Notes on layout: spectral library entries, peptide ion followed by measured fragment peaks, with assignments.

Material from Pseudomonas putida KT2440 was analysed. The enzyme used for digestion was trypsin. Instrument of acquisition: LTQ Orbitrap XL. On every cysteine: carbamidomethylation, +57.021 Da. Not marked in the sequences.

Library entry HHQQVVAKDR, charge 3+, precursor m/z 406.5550
pk 110.072 100 = imm H
pk 129.103 64
pk 130.087 3
pk 145.097 5
pk 147.113 6
pk 175.120 35 = y1
pk 210.609 15
pk 252.127 17
pk 258.100 2
pk 266.127 57 = b4++
pk 275.127 28 = b2
pk 280.170 24
pk 293.149 13
pk 301.663 14
pk 374.697 8
pk 389.253 2
pk 401.726 2
pk 418.243 13 = y3
pk 489.279 67 = y4
pk 517.628 3
pk 531.242 29 = b4
pk 588.348 44 = y5
pk 630.311 3 = b5
How sure: 0.99

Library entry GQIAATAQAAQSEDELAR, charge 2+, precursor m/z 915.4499
pk 186.087 100 = b2
pk 299.169 41 = b3
pk 370.205 15 = b4
pk 373.281 7
pk 507.259 6
pk 570.830 14
pk 727.469 7
pk 819.378 37 = y7
pk 947.439 23 = y8
pk 1018.477 76 = y9
pk 1089.514 76 = y10
pk 1200.535 7 = y11-NH3
pk 1217.567 72 = y11
pk 1288.614 55 = y12
pk 1389.656 77 = y13
pk 1460.698 44 = y14
pk 1531.740 25 = y15
pk 1532.723 7
How sure: 0.99